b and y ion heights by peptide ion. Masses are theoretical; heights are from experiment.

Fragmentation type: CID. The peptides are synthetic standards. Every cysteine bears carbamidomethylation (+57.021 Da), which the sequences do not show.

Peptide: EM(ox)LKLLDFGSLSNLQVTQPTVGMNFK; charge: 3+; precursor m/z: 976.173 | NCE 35
277.085	1	b2
294.181	1	y2
316.178	1	b5²⁺
348.181	1	y6²⁺
390.169	1	b3
398.705	1	y7²⁺
408.224	4	y3
430.233	1	b7²⁺
447.231	1	y8²⁺
511.260	1	y9²⁺
518.264	1	b4
532.278	1	b9²⁺
539.265	2	y4
561.784	1	y10²⁺
596.286	18	y5
611.318	1	y11²⁺
631.348	1	b5
632.336	2	b11²⁺
675.348	4	y12²⁺
675.852	4	b12²⁺
695.354	5	y6
731.890	1	y13²⁺
732.874	2	b13²⁺
744.432	3	b6
788.911	3	y14²⁺
789.416	6	b14²⁺
796.402	3	y7
832.427	3	y15²⁺
853.445	12	b15²⁺
859.459	6	b7
888.969	4	y16²⁺
893.455	100	y8
902.979	26	b16²⁺
932.485	3	y17²⁺
953.503	13	b17²⁺
960.996	5	y18²⁺
1006.528	4	b8
1017.532	41	b18²⁺
1021.514	12	y9
1034.530	4	y19²⁺
1063.549	1	b9
1092.044	2	y20²⁺
1116.583	3	b20²⁺
1122.561	37	y10
1148.586	4	y21²⁺
1150.581	2	b10
1194.628	4	b22²⁺
1221.630	15	y11
1260.148	7	b23²⁺
1263.665	4	b11
1317.169	3	b24²⁺
1325.717	1	y24²⁺
1349.688	9	y12
1350.697	7	b12
1390.703	4	b25²⁺
1462.772	2	y13
1464.740	2	b13
1576.815	1	y14
1577.824	3	b14
1663.847	1	y15
1705.883	1	b15
1776.931	1	y16
1804.951	1	b16
1863.963	1	y17
1905.999	1	b17

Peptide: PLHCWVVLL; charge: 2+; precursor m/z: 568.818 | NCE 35
211.144	3	b2
245.186	29	y2
344.254	6	y3
347.660	1	b5²⁺
348.203	2	b3
397.194	6	b6²⁺
443.323	2	y4
446.729	50	b7²⁺
463.749	1	y7²⁺
503.271	100	b8²⁺
508.234	2	b4
629.402	1	y5
694.313	5	b5
789.433	1	y6
793.381	21	b6
892.450	73	b7
926.492	1	y7
1005.534	7	b8
1039.576	1	y8

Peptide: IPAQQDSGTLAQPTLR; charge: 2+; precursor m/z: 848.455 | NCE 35
282.181	1	b3
288.203	1	y2
389.251	2	y3
410.240	5	b4
450.269	1	y8²⁺
486.303	100	y4
522.296	2	y10²⁺
538.298	6	b5
614.362	39	y5
643.839	1	y12²⁺
653.325	22	b6
685.399	44	y6
707.868	4	y13²⁺
740.357	4	b7
743.386	2	y14²⁺
791.913	87	y15²⁺
797.379	2	b8
798.483	25	y7
898.427	7	b9
899.531	14	y8
956.552	26	y9
1011.511	8	b10
1043.584	50	y10
1082.548	12	b11
1158.611	46	y11
1210.606	36	b12
1286.670	32	y12
1307.659	1	b13
1408.707	2	b14
1414.729	7	y13
1485.766	16	y14
1521.791	4	b15
1582.818	1	y15

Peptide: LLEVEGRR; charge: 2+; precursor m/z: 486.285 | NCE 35
175.119	51	y1
227.175	5	b2
259.146	2	y4²⁺
308.680	1	y5²⁺
331.220	1	y2
356.218	3	b3
373.201	8	y6²⁺
388.242	1	y3
399.229	2	b7²⁺
429.743	14	y7²⁺
455.286	6	b4
517.284	2	y4
584.329	1	b5
616.353	1	y5
641.350	1	b6
745.395	5	y6
797.452	100	b7
858.479	1	y7

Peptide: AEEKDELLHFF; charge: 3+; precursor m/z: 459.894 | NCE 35
166.086	3	y1
201.087	11	b2
229.616	1	b4²⁺
282.152	1	y4²⁺
287.129	1	b5²⁺
313.155	4	y2
330.130	1	b3
338.694	3	y5²⁺
351.651	3	b6²⁺
403.216	1	y6²⁺
408.193	4	b7²⁺
450.214	4	y3
464.735	1	b8²⁺
524.777	6	y8²⁺
533.264	7	b9²⁺
563.298	16	y4
573.251	1	b5
589.298	100	y9²⁺
606.798	18	b10²⁺
653.819	16	y10²⁺
676.382	4	y5
702.294	6	b6
805.424	1	y6
815.378	1	b7
920.451	1	y7
928.462	1	b8
1048.546	1	y8
1065.521	1	b9
1177.589	1	y9

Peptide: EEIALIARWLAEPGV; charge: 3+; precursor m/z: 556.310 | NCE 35
175.108	1	y2
259.092	1	b2
272.160	43	y3
372.177	3	b3
401.203	6	y4
443.214	8	b4
448.764	4	b8²⁺
472.240	5	y5
499.775	10	y9²⁺
541.803	21	b9²⁺
556.298	1	b5
556.317	1	y10²⁺
585.324	6	y6
598.345	10	b10²⁺
612.859	1	y11²⁺
633.864	23	b11²⁺
648.377	1	y12²⁺
669.382	1	b6
698.385	100	b12²⁺
704.919	1	y13²⁺
740.419	1	b7
746.912	3	b13²⁺
769.440	3	y14²⁺
771.404	3	y7
775.422	9	b14²⁺
896.520	3	b8
927.505	1	y8
998.542	2	y9
1082.599	1	b9
1195.683	1	b10
1266.720	1	b11

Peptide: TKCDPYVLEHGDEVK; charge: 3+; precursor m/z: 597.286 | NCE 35
230.150	7	b2
246.181	12	y2
253.107	1	b4²⁺
274.140	1	y5²⁺
342.669	6	y6²⁺
375.224	3	y3
383.165	1	b6²⁺
390.181	5	b3
407.190	1	y7²⁺
432.700	4	b7²⁺
463.733	4	y8²⁺
489.242	4	b8²⁺
490.251	2	y4
505.208	14	b4
513.267	3	y9²⁺
547.272	8	y5
553.763	4	b9²⁺
602.260	1	b5
622.292	5	b10²⁺
643.325	47	y11²⁺
684.331	11	y6
700.838	14	y12²⁺
708.317	12	b12²⁺
765.324	6	b6
772.838	57	b13²⁺
780.854	100	y13²⁺
813.374	8	y7
822.372	15	b14²⁺
844.901	1	y14²⁺
864.392	6	b7
926.458	9	y8
977.476	2	b8
1025.526	3	y9
1106.519	2	b9
1188.589	1	y10
1285.642	1	y11
1300.599	1	b11
1415.626	1	b12

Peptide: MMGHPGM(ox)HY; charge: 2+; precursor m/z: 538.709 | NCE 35
182.081	4	y1
229.088	1	b4²⁺
262.102	1	y4²⁺
263.088	7	b2
306.125	1	b6²⁺
310.628	1	y5²⁺
319.140	7	y2
320.110	5	b3
379.158	5	y6²⁺
379.643	1	b7²⁺
407.669	31	y7²⁺
448.172	42	b8²⁺
457.169	88	b4
466.175	2	y3
473.189	18	y8²⁺
523.197	7	y4
554.221	3	b5
611.243	2	b6
620.250	100	y5
757.309	5	y6
758.278	8	b7
814.330	30	y7
895.337	7	b8
945.371	6	y8

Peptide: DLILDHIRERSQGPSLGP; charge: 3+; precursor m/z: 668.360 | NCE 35
229.118	4	b2
286.176	1	y3
342.202	3	b3
354.190	1	b6²⁺
373.208	1	y4
449.741	1	y9²⁺
455.286	1	b4
470.261	1	y5
488.782	1	b8²⁺
514.262	1	y10²⁺
527.282	1	y6
553.304	1	b9²⁺
570.313	1	b5
592.313	15	y11²⁺
631.354	4	b10²⁺
648.855	3	y12²⁺
655.341	1	y7
674.870	1	b11²⁺
707.372	1	b6
717.384	10	y13²⁺
738.900	6	b12²⁺
742.373	1	y8
767.410	4	b13²⁺
774.898	18	y14²⁺
815.937	1	b14²⁺
820.456	1	b7
831.440	28	y15²⁺
859.453	23	b15²⁺
887.982	34	y16²⁺
898.474	1	y9
915.995	57	b16²⁺
944.505	100	b17²⁺
944.524	100	y17²⁺
976.557	1	b8
1027.517	1	y10
1105.600	1	b9
1261.701	1	b10

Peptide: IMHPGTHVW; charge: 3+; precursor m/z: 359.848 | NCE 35
191.599	1	b3²⁺
205.097	14	y1
221.116	1	y3²⁺
240.125	1	b4²⁺
245.132	2	b2
300.150	1	y5²⁺
304.166	10	y2
319.160	1	b6²⁺
348.677	35	y6²⁺
382.191	14	b3
387.689	21	b7²⁺
417.206	9	y7²⁺
437.224	22	b8²⁺
441.224	1	y3
479.243	1	b4
482.727	100	y8²⁺
542.272	1	y4
599.294	1	y5
637.313	1	b6
696.346	11	y6
774.372	2	b7
833.405	1	y7

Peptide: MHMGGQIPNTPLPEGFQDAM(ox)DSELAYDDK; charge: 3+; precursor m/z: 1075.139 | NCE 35
377.167	6	y3
378.170	1	b7²⁺
400.147	1	b3
426.696	1	b8²⁺
457.169	1	b4
470.717	1	y8²⁺
514.190	1	b5
528.230	1	y9²⁺
534.242	1	b10²⁺
540.230	11	y4
582.768	1	b11²⁺
611.267	11	y5
637.266	1	y11²⁺
639.310	3	b12²⁺
642.249	6	b6
724.351	8	y6
752.358	2	b14²⁺
755.333	61	b7
780.869	3	b15²⁺
832.343	3	y14²⁺
852.385	2	b8
853.394	4	y7
854.403	9	b16²⁺
860.854	2	y15²⁺
918.432	10	b17²⁺
925.375	1	y16²⁺
940.426	9	y8
966.428	9	b9
973.902	100	y17²⁺
975.945	16	b18²⁺
1011.464	18	b19²⁺
1030.444	5	y18²⁺
1055.453	11	y9
1067.476	6	b10
1084.982	1	b20²⁺
1129.494	9	y20²⁺
1164.529	1	b11
1186.515	4	y21²⁺
1202.488	6	y10
1235.042	99	y22²⁺
1250.532	9	b23²⁺
1273.525	9	y11
1277.613	39	b12
1291.584	6	y23²⁺
1342.593	16	b25²⁺
1355.613	1	y24²⁺
1374.666	1	b13
1388.552	11	y12
1412.635	1	y26²⁺
1481.638	4	b27²⁺
1503.708	3	b14
1516.611	3	y13
1539.152	1	b28²⁺
1546.684	1	y28²⁺
1560.730	1	b15
1663.679	2	y14
1707.798	3	b16
1720.701	4	y15
1835.857	1	b17
1849.743	1	y16
1946.796	5	y17
1950.884	1	b18